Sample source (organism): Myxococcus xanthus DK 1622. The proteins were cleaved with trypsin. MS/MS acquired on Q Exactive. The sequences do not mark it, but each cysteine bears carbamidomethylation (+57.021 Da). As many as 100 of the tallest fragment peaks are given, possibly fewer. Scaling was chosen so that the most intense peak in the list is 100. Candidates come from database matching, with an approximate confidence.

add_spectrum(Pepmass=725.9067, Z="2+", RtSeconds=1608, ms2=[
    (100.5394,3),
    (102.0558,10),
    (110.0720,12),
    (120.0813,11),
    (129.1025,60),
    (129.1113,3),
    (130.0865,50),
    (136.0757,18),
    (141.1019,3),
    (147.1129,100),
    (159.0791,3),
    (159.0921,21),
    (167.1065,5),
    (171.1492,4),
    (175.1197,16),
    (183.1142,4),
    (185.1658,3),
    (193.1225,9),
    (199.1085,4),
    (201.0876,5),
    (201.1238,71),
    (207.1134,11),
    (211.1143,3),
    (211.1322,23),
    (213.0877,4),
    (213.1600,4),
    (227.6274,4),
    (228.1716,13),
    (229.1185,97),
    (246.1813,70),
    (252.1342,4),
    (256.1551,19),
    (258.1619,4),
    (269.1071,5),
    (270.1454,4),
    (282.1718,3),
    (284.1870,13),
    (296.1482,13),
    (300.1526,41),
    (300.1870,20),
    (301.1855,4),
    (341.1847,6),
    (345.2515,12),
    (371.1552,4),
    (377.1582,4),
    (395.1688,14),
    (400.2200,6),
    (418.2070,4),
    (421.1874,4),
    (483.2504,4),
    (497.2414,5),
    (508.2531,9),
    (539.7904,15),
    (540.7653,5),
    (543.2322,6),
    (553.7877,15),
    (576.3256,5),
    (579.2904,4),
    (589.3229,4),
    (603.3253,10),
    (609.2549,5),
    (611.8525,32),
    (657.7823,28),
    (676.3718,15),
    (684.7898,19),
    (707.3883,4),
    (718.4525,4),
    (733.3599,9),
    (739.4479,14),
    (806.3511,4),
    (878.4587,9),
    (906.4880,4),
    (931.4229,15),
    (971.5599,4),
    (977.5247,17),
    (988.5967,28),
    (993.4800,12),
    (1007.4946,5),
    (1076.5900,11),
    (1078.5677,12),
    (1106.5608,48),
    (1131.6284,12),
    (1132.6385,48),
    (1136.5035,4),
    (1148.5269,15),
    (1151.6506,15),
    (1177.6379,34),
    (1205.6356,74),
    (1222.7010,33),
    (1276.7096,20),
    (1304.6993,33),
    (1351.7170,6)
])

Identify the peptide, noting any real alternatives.
VEAYGGRPYLVVK
Estimated confidence: 0.99
Other contenders: none

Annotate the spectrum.
147.1129 -> y1; 246.1813 -> y2; 345.2515 -> y3; 718.4525 -> y6; 988.5967 -> y9; 1151.6506 -> y10; 576.3256 -> y10²⁺; 1222.7010 -> y11; 611.8525 -> y11²⁺; 1351.7170 -> y12; 676.3718 -> y12²⁺; 229.1185 -> b2; 300.1526 -> b3; 733.3599 -> b7; 993.4800 -> b9; 497.2414 -> b9²⁺; 1106.5608 -> b10; 553.7877 -> b10²⁺; 1205.6356 -> b11; 603.3253 -> b11²⁺; 1304.6993 -> b12; 129.1025 -> y1-H2O; 130.0865 -> y1-NH3; 228.1716 -> y2-H2O; 971.5599 -> y9-NH3; 201.1238 -> a2; 1078.5677 -> a10; 1177.6379 -> a11; 1276.7096 -> a12; 185.1658 -> internal-LV-CO; 201.0876 -> internal-EA; 213.1600 -> internal-LV; 102.0558 -> imm(E); 136.0757 -> imm(Y)

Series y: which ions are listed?
y1, y2, y3, y6, y9, y10, y11 and y12.

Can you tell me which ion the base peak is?
The ion at m/z 147.1129 is y1, corresponding to the last residue (K), charge 1+.